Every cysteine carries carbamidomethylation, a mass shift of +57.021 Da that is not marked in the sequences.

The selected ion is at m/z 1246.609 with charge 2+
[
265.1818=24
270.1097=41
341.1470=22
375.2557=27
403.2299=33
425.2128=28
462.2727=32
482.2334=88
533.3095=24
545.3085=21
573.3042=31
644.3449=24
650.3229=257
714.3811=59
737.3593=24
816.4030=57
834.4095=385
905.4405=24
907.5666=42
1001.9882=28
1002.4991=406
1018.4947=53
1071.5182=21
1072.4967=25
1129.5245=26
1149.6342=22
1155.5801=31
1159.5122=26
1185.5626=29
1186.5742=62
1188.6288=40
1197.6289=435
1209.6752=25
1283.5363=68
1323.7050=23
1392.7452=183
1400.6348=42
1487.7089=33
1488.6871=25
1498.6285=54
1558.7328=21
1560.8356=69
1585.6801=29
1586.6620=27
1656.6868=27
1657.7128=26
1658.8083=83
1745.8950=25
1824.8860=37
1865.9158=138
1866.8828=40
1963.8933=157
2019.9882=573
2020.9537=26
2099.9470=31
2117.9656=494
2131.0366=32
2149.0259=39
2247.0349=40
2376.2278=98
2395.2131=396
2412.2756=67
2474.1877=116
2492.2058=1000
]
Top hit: LK[Label:2H(4)]EPGPPLASSQGGS[Phospho]PAPSPAGCGGK[Label:2H(4)]
How sure: very high
Modifications: a SILAC label on K2, phosphorylation on S15 and a SILAC label on K26
Calculated monoisotopic mass: 2491.2018 Da
Intensity explained: 78%
Peak assignments:
y3 265.1818
b3 375.2557
y4 425.2128
internal PGPPL 462.2727
y5 482.2334
internal PGPPLA 533.3095
y7 650.3229
y8 737.3593
y9-H2O 816.4030
y9 834.4095
y10 905.4405
b9 907.5666
y11 1002.4991
y12-H3PO4 1071.5182
y14-H3PO4 1185.5626
p-H3PO4 2+ 1197.6289
b12 1209.6752
y14 1283.5363
b14 1323.7050
b15-H3PO4 1392.7452
y16-H3PO4 1400.6348
y17-H3PO4 1487.7089
y16 1498.6285
y18-H3PO4 1558.7328
b17-H3PO4 1560.8356
y17 1585.6801
y18 1656.6868
b17 1658.8083
b19-H2O 1824.8860
y21-H3PO4 1865.9158
y21 1963.8933
y23-H3PO4 2019.9882
y23-H2O 2099.9470
y23 2117.9656
y24-H3PO4 2149.0259
y24 2247.0349
p 2492.2058

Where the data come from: Material from Homo sapiens was analysed. Proteins were proteolysed with trypsin. Data acquired on Q Exactive HF-X. The peak lists were processed by MaxQuant, which moves fragments of known charge to their 1+ m/z.